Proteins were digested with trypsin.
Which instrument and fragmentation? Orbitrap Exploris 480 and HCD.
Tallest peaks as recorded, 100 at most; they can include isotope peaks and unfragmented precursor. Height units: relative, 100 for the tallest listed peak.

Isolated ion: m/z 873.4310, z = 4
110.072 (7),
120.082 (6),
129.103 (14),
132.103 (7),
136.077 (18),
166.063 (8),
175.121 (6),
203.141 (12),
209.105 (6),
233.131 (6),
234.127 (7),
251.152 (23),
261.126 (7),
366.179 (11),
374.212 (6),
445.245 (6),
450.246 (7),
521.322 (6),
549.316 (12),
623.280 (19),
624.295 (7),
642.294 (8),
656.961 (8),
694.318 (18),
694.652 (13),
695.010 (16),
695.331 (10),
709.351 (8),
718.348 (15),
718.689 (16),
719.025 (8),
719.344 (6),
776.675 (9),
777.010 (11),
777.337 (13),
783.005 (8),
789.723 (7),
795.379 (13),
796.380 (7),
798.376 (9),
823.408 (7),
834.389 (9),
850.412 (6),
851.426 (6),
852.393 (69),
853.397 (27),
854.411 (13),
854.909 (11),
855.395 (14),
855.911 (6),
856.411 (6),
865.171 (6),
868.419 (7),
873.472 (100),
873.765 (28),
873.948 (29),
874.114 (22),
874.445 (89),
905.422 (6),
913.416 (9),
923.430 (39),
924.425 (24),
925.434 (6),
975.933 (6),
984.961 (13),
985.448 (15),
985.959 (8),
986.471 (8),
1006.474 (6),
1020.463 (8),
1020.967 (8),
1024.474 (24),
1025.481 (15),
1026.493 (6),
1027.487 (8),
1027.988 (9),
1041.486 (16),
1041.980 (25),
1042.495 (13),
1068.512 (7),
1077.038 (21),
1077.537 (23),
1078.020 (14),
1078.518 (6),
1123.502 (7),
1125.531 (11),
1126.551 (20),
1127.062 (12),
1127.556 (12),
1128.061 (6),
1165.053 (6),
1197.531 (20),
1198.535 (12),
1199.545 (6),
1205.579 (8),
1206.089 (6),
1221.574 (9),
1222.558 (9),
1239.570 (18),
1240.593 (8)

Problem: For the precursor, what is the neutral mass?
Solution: The neutral mass is 3489.695 Da, from (m/z − 1.00728) × 4.

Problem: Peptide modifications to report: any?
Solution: No, none.

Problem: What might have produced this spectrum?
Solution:
1. IHDFEGVDKSSKSFMPYLAVNTTAGTASEMTR: very high

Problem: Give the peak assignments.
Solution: y1 175.121, y5 623.280, y6 694.318, y7 795.379, y8 852.393, y9 923.430, y10 1024.474, y11 1125.531, y12 1239.570, b2 251.152, b3 366.179, b5 642.294, b7 798.376, b8 913.416, b9 1041.486, b17++ 984.961, b19++ 1077.038, b19+++ 718.348, b20++ 1126.551, y8-H2O 834.389, y9-H2O 905.422, y10-H2O 1006.474, y12-H2O 1221.574, y12-NH3 1222.558, b11-H2O 1197.531, b19-NH3++ 1068.512, internal PY-CO 233.131, internal PY 261.126, internal PYL 374.212, internal PYLA 445.245, Imm-H 110.072, Imm-F 120.082, Imm-Y 136.077, y7 13C 796.380, y8 13C 853.397, y10 13C 1025.481, y10 13C2 1026.493, y10 13C3 1027.487, b9 13C 1042.495, b19++ 13C 1077.537, b11-H2O 13C 1198.535, b11-H2O 13C2 1199.545

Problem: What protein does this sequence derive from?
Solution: L-threonine dehydrogenase (C3Y92_00550, A0A4P6HFU0, Solidesulfovibrio carbinolicus), residues 121 to 152.